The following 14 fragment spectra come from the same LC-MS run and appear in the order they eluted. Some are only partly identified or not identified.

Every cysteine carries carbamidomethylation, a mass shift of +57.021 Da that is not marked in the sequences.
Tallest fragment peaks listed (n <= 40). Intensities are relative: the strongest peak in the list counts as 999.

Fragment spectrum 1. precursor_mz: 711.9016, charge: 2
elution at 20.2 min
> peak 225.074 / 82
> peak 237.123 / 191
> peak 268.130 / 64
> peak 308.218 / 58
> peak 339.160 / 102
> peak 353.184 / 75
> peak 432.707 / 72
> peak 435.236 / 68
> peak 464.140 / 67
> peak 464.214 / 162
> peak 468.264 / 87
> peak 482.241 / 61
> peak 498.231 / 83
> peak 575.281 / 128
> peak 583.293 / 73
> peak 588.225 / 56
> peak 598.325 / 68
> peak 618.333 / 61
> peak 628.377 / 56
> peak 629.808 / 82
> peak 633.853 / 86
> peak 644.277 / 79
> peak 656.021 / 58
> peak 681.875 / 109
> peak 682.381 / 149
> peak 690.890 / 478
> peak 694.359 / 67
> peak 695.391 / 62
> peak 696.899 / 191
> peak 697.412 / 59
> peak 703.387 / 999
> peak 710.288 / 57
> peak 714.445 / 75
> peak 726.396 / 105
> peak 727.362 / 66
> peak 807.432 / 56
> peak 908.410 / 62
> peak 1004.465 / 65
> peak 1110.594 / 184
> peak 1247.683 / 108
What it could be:
1) RRPSLSPPPPYR 0.90
Elemental formula: C64H103N21O16
Mass error: -0.4 ppm
Intensity explained: 31%
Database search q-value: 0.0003
Order not fixed by the main ion series: P3-S6, P10-R12
Fragment matches: 435.24 [y3], 726.40 [y6], 1110.59 [y10], 633.85 [y11^2], 697.41 [b6], 703.39 [prec-NH3^2]

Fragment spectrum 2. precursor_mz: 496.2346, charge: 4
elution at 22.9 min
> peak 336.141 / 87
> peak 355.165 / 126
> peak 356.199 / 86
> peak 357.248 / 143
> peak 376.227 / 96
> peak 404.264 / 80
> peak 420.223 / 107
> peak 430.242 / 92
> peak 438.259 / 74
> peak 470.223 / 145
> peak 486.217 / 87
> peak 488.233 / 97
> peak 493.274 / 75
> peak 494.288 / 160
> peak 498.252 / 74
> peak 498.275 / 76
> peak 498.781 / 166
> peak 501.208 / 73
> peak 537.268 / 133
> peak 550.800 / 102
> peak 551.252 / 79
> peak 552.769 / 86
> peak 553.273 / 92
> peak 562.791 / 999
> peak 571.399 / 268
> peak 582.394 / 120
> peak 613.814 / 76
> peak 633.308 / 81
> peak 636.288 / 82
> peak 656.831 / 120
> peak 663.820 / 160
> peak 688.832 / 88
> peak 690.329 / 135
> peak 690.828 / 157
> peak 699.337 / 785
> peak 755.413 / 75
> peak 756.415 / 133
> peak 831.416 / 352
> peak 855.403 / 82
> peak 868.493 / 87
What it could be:
1) SPDDGIASDHRPTNACIR 0.90
Elemental formula: C79H128N28O30S
Mass error: +1.1 ppm
Intensity explained: 44%
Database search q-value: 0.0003
Order not fixed by the main ion series: S1-I6, S8-D9, H10-R11, P12-T13, N14-R18
Fragment matches: 633.31 [y5], 831.42 [y7], 562.79 [y9^2], 663.82 [y11^2], 699.34 [y12^2], 690.33 [y12-H2O^2], 690.83 [y12-NH3^2]

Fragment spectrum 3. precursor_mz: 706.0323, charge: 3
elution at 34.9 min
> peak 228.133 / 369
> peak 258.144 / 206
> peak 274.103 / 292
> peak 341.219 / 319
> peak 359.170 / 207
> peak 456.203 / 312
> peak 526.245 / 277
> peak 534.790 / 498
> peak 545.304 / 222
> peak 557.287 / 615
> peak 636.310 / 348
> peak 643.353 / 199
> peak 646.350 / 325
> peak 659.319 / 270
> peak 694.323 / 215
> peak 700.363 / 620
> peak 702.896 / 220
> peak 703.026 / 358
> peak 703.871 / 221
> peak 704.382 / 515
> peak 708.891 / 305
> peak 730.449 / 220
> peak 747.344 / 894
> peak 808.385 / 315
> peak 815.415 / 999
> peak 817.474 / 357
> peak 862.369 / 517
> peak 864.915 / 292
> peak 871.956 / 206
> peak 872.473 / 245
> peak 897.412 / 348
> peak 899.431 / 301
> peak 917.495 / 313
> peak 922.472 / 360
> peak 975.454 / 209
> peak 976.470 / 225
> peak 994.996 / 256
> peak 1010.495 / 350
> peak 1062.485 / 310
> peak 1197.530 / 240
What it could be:
1) KGPGFPSFTEGGHSTQLLQK 0.90
Elemental formula: C95H146N26O29
Mass error: +0.1 ppm
Intensity explained: 28%
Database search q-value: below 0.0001
Order not fixed by the main ion series: K1-F5, P6-E10, G11-H13, T15-Q16, L18-K20
Fragment matches: 730.45 [y6], 817.47 [y7], 534.79 [y10^2], 815.42 [y15^2], 808.39 [b16^2], 864.92 [b17^2], 258.14 [y2-NH3], 976.47 [b19-H2O^2], 700.36 [prec-NH3^3], 359.17 [int(GPGF)]

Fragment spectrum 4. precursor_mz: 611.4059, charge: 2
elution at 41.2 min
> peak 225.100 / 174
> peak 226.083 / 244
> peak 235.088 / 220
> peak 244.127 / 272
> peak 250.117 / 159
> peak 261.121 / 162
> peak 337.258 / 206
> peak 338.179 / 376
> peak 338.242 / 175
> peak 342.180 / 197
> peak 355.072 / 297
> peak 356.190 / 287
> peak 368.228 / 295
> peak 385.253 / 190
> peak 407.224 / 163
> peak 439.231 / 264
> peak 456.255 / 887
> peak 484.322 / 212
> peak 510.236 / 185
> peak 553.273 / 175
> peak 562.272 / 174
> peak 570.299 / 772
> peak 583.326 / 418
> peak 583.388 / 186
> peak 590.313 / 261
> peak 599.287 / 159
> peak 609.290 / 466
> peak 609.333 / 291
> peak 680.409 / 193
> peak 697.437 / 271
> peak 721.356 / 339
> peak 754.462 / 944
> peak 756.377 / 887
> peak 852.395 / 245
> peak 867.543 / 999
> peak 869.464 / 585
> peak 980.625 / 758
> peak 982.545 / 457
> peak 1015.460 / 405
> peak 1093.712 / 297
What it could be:
1) KLLLGNVVPLR 0.99
Elemental formula: C57H104N16O13
Mass error: +0.3 ppm
Intensity explained: 33%
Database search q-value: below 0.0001
Order not fixed by the main ion series: P9-R11
Fragment matches: 385.25 [y3], 484.32 [y4], 583.39 [y5], 697.44 [y6], 754.46 [y7], 867.54 [y8], 980.63 [y9], 1093.71 [y10], 368.23 [y3-NH3], 680.41 [y6-NH3], 337.26 [b3-H2O], 338.24 [b3-NH3]

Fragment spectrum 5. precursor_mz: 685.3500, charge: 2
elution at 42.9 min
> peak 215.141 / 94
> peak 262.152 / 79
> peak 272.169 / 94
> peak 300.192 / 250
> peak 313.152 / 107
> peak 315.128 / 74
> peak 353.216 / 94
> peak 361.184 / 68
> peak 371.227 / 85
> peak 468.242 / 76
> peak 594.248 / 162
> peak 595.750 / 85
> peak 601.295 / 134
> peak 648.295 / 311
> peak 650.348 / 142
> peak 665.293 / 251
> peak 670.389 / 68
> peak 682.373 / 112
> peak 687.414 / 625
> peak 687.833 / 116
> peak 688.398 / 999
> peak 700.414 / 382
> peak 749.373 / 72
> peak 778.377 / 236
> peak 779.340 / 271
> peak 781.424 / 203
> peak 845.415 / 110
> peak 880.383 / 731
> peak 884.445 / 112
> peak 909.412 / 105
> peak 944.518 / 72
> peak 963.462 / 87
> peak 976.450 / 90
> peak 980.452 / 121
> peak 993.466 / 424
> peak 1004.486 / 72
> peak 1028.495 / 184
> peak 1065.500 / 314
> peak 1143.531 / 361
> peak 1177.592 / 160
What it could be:
1) LIDGSSFSSTLSR 0.90
Elemental formula: C58H96N16O22
Mass error: -2.2 ppm
Intensity explained: 12%
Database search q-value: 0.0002
Order not fixed by the main ion series: G4-S5, S6-F7, S8-L11, S12-R13
Fragment matches: 262.15 [y2], 650.35 [y6], 884.45 [y8], 1028.50 [y10], 1143.53 [y11], 468.24 [b5-H2O]

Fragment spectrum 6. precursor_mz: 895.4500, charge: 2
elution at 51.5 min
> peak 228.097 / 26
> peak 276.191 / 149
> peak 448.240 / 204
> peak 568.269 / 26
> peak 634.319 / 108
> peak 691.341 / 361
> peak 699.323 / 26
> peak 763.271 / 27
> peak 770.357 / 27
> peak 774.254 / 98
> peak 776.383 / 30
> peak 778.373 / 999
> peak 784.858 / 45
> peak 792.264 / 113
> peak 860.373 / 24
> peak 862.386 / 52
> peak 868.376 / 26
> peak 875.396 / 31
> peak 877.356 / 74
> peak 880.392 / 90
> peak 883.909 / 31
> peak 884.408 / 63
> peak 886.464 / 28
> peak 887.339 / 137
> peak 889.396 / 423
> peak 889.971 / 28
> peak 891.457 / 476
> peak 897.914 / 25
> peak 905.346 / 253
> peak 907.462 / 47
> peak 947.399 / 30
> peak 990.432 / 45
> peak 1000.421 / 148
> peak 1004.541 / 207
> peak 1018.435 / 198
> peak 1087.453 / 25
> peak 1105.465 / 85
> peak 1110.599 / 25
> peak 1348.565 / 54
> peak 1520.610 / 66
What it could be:
1) (+42.01)-AEEDVIAIPVQPSDHK 0.60
Fragment matches: 907.46 [y8], 699.32 [b6], 770.36 [b7], 886.46 [prec-H2O^2]

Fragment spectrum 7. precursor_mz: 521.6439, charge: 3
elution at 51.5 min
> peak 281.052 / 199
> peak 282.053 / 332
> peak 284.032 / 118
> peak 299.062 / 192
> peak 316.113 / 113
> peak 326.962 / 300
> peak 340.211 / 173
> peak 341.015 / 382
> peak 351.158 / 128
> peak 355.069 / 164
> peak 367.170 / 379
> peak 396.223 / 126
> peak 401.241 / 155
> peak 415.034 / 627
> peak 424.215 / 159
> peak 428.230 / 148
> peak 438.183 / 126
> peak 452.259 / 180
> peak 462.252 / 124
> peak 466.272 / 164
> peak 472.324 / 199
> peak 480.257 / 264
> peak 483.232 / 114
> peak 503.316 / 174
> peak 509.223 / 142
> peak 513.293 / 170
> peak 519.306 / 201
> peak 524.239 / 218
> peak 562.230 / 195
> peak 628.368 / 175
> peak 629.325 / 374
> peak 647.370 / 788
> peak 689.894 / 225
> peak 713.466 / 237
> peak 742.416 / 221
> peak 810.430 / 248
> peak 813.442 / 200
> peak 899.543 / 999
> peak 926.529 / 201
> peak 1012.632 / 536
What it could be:
1) AIAASHLWQLVVVR 0.90
Elemental formula: C73H119N21O17
Mass error: +0.4 ppm
Intensity explained: 28%
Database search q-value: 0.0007
Order not fixed by the main ion series: A1-I2, A3-H6, Q9-L10, V11-R14
Fragment matches: 472.32 [y4], 713.47 [y6], 899.54 [y7], 1012.63 [y8], 689.89 [y12^2], 396.22 [b5-H2O], 367.17 [int(AASH)], 428.23 [int(LWQ)]

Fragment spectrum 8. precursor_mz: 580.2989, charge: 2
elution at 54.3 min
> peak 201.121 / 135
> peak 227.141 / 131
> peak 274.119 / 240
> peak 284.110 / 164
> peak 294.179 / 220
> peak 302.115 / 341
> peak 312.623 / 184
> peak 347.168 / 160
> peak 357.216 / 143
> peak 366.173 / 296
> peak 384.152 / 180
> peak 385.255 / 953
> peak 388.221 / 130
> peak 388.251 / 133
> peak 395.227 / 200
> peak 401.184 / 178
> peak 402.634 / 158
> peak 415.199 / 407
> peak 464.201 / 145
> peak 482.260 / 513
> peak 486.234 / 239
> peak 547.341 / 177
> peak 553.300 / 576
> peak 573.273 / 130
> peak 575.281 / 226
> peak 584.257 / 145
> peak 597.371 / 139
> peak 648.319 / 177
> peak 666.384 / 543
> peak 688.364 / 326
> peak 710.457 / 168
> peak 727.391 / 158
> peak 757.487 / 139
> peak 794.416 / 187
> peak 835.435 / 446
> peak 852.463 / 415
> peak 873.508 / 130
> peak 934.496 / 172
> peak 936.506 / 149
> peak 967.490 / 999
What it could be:
1) DLHFFDPLR 0.75
Fragment matches: 385.26 [y3], 794.42 [y6], 366.17 [b3], 201.12 [a2]
Further peaks fit a co-eluting peptide: ILVFIVEDGR, charge 2, m/z 580.84; its peaks: 347.17 [y3], 575.28 [y5], 688.36 [y6], 835.44 [y7], 934.50 [y8]

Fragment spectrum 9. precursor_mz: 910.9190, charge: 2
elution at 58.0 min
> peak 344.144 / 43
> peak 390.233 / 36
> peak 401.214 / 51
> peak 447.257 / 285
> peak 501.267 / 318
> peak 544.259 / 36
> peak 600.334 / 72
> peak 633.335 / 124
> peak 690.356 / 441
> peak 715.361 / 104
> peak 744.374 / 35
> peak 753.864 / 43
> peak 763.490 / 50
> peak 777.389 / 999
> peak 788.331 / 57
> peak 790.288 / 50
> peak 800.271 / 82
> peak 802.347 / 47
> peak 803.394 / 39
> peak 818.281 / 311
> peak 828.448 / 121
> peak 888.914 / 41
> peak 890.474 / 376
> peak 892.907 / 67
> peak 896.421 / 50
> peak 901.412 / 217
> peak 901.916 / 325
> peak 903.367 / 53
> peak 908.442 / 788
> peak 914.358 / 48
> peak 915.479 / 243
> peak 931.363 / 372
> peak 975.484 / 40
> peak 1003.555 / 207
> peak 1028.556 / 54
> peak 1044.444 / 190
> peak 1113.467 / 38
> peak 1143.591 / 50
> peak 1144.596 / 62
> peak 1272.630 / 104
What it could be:
1) TFEDCGFSSQIMSAIK 0.60
Fragment matches: 901.92 [prec-H2O^2]

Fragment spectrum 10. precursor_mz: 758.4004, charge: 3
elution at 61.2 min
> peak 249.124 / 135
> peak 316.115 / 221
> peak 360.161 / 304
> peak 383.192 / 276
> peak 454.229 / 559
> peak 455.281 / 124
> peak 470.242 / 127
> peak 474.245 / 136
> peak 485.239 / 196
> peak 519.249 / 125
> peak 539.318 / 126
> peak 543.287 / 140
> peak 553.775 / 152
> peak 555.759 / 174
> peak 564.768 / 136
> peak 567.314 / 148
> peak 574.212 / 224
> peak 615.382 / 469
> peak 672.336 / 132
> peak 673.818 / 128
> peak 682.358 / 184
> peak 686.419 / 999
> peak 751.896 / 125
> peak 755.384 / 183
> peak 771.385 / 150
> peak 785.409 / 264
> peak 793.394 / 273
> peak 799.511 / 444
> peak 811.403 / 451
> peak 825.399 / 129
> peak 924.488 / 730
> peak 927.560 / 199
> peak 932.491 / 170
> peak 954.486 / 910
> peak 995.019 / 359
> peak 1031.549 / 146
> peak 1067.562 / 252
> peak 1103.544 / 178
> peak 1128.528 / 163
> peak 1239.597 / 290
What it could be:
1) AGGGEISQQQATFAQIAAIAAAAK 0.90
Elemental formula: C98H161N29O33
Mass error: -0.8 ppm
Intensity explained: 23%
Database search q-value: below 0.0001
Order not fixed by the main ion series: A1-I6, S7-T12, F13-A14, A18-K24
Fragment matches: 615.38 [y7], 686.42 [y8], 799.51 [y9], 927.56 [y10], 485.24 [b6], 1128.53 [b12]

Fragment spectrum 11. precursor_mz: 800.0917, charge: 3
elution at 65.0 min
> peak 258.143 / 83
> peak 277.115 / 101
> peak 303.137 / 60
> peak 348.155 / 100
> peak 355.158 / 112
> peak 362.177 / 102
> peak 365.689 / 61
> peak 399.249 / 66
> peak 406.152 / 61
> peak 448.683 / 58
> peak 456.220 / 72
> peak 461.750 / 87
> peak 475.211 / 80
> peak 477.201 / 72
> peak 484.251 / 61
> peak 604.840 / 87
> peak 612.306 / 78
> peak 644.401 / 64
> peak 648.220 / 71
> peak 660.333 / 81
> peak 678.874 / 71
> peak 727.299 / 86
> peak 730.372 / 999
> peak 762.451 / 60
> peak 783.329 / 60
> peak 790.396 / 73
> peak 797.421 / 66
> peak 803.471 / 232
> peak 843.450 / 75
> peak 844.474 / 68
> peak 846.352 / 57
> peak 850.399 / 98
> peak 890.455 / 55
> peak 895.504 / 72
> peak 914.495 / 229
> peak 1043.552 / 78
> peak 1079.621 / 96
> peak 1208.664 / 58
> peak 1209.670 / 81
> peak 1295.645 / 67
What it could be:
1) GILQQNQIIAEFEALPEQTQK 0.90
Elemental formula: C106H172N28O35
Mass error: -0.3 ppm
Intensity explained: 51%
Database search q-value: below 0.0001
Order not fixed by the main ion series: G1-I8, I9-A10, P16-K21
Fragment matches: 730.37 [y6], 365.69 [y6^2], 843.45 [y7], 914.50 [y8], 1043.55 [y9], 660.33 [y11^2], 895.50 [b8], 1079.62 [b10], 1208.66 [b11], 258.14 [y2-NH3], 348.16 [int(AEF)], 477.20 [int(AEFE)], 484.25 [int(LQQN)], 1209.67 [b11 M+1]

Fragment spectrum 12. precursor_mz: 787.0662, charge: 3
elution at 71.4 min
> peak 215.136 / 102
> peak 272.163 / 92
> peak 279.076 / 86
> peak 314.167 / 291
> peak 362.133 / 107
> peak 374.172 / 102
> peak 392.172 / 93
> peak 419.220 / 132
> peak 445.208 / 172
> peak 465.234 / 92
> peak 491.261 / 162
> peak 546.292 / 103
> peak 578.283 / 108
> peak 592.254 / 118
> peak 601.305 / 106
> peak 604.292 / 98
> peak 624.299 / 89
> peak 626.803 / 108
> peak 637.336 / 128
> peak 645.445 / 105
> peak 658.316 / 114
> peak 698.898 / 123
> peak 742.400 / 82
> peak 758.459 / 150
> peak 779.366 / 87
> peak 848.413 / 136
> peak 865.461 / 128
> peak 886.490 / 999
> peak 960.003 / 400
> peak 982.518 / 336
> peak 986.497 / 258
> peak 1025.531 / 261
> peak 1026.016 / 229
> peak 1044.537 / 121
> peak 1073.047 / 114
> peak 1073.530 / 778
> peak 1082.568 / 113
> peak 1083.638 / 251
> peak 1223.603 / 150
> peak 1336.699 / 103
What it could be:
1) TLGDASELHVIIFDEIDAICK 0.90
Elemental formula: C104H167N25O35S
Mass error: -0.4 ppm
Intensity explained: 13%
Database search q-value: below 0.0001
Order not fixed by the main ion series: T1-L2, D4-V10, I12-D14, E15-D17, A18-K21
Fragment matches: 491.26 [y4], 848.41 [y7], 1223.60 [y10], 1336.70 [y11], 1044.54 [y18^2], 1073.05 [y19^2], 215.14 [b2], 272.16 [b3]

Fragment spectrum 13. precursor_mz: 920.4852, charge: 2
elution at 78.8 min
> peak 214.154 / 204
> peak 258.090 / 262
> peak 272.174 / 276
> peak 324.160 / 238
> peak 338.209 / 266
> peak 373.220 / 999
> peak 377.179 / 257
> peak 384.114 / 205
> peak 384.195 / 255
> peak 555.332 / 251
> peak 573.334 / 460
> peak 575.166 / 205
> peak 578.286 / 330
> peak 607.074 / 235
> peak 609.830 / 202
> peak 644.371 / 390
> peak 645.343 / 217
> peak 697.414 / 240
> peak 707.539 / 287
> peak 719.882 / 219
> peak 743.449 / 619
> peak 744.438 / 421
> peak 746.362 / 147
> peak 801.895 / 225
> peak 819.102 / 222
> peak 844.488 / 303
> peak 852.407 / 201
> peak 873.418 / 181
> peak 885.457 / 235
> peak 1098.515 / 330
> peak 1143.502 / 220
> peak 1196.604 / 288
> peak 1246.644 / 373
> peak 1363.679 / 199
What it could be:
1) (-17.03)-QLLNSGMEQLVATVTPR 0.90
Elemental formula: C79H134N22O26S
Mass error: -0.1 ppm
Intensity explained: 39%
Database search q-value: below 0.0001
Order not fixed by the main ion series: Q1-L3, N4-L10, T13-V14, P16-R17
Fragment matches: 272.17 [y2], 373.22 [y3], 573.33 [y5], 644.37 [y6], 743.45 [y7], 338.21 [b3], 1196.60 [b11], 555.33 [y5-H2O], 578.29 [b6-H2O]

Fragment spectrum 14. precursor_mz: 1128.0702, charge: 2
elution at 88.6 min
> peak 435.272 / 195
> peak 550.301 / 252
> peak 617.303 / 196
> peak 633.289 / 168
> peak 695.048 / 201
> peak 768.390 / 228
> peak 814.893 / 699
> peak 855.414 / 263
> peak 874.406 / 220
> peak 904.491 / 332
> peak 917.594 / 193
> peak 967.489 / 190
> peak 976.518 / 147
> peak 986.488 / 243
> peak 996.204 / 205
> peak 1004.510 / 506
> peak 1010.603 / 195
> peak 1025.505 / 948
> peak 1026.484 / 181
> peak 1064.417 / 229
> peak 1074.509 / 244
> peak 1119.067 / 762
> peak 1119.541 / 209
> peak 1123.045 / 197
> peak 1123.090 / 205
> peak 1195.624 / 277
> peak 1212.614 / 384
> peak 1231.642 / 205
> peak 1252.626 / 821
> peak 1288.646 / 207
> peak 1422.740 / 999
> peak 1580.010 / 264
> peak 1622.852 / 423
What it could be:
1) EFNLESLGIGGLGAEFADIFR 0.90
Elemental formula: C103H155N25O32
Mass error: -0.5 ppm
Intensity explained: 50%
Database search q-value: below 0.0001
Order not fixed by the main ion series: E1-E5, S6-L7, G8-I9, G11-L12, G13-A17, I19-R21
Fragment matches: 435.27 [y3], 550.30 [y4], 1025.51 [y9], 1195.62 [y11], 1252.63 [y12], 1422.74 [y14], 1622.85 [y16], 633.29 [b5], 986.49 [b9-NH3], 1212.61 [b12-H2O], 1119.07 [prec-H2O^2]

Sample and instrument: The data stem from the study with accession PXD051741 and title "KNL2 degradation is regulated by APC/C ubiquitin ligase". Source organism: Arabidopsis thaliana. Sample details: extract: IgG bead affinity purification, in-gel tryptic digest. The digestion used trypsin. The experiment used maXis as its mass spectrometer.